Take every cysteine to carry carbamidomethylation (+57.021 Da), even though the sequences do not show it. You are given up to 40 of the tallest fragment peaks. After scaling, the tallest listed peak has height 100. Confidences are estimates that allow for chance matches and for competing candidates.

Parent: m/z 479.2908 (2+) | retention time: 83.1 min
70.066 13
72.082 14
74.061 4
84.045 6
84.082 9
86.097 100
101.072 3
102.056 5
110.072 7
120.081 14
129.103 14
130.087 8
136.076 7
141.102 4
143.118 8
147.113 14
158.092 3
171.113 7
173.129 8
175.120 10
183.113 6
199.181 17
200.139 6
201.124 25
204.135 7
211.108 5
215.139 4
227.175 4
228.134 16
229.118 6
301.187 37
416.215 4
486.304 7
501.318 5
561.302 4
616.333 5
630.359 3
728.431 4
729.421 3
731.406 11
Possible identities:
* VAIILTDGR	tentative
Ions assigned: 175.120 [y_1], 561.302 [y_5], 171.113 [b_2], 158.092 [y_1-NH3], 143.118 [a_2], 72.082 [Imm-V], 74.061 [Imm-T], 86.097 [Imm-L/I]

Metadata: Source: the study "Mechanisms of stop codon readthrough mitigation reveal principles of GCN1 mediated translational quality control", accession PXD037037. The study covers Caenorhabditis elegans and Homo sapiens. Enzymatic digestion was performed using trypsin. Which instrument and fragmentation? Q Exactive HF and HCD.